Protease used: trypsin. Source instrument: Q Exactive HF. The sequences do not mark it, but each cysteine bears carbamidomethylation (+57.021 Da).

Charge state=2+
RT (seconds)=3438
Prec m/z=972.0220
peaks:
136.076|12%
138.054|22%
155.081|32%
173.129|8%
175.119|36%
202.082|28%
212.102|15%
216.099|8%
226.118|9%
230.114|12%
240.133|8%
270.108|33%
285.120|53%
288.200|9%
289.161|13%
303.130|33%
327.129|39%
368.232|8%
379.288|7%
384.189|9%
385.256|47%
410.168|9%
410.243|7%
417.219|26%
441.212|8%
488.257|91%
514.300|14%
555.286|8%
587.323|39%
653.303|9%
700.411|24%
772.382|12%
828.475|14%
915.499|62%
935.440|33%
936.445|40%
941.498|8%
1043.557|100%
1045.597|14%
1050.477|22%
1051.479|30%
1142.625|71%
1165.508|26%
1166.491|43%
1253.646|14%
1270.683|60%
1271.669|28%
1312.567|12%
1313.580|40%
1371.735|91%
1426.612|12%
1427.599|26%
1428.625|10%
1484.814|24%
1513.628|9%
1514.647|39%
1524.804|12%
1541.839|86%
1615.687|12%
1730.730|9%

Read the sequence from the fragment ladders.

The precursor appears at m/z 972.0220 with charge 2+; its neutral mass is 1942.029 Da.

Reading the y ions from the C-terminus, with water plus a proton (19.018) as the start:
y1 175.119: +156.101 = R
y2 289.161: +114.042 = N
y3 417.219: +128.058 = Q
y4 488.257: +71.038 = A
y5 587.323: +99.066 = V
y6 700.411: +113.088 = L/I
y7 828.475: +128.064 = Q
y8 915.499: +87.024 = S
y9 1043.557: +128.058 = Q
y10 1142.625: +99.068 = V
y11 1270.683: +128.058 = Q
y12 1371.735: +101.052 = T
y13 1484.814: +113.079 = L/I
y14 1541.839: +57.025 = G
MH+ exceeds the last y ion by 401.20, corresponding to an open gap

b series read N-terminus first; origin at a proton (1.007):
b2 202.082: +201.075 = maybe N + S; order not shown
b3 303.130: +101.048 = T

Given the precursor mass, the b ion at 303.130 and the y ion at 1541.839 break bonds that are 99.08 apart: V

Combined: {201.075}TVGLTQVQSQLVAQNR. These steps give only the mass of each gap. Mass does not tell L from I, so L stands for either.

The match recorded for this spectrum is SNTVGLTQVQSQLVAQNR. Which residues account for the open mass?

SN accounts for the 201.075 gap (calc. 201.075).
Whole peptide: calculated 1942.023 Da, measured 1942.029.

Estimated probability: 0.99
Fragment matches:
- 175.119: y1
- 202.082: b2
- 216.099: internal NT
- 230.114: internal TQ
- 285.120: b3-H2O
- 289.161: y2
- 303.130: b3
- 384.189: b4-H2O
- 417.219: y3
- 441.212: b5-H2O
- 488.257: y4
- 587.323: y5
- 700.411: y6
- 828.475: y7
- 915.499: y8
- 1043.557: y9
- 1142.625: y10
- 1253.646: y11-NH3
- 1270.683: y11
- 1371.735: y12
- 1484.814: y13
- 1524.804: y14-NH3
- 1541.839: y14
Probable second peptide in the scan: GPGDTSNFDDYEEEPLR (2+), giving b2 155.081, b3 212.102, y2 288.200, b4 327.129, y3 385.256, y4 514.300, y6 772.382, y7 935.440, y8 1050.477, y10 1312.567, y11 1426.612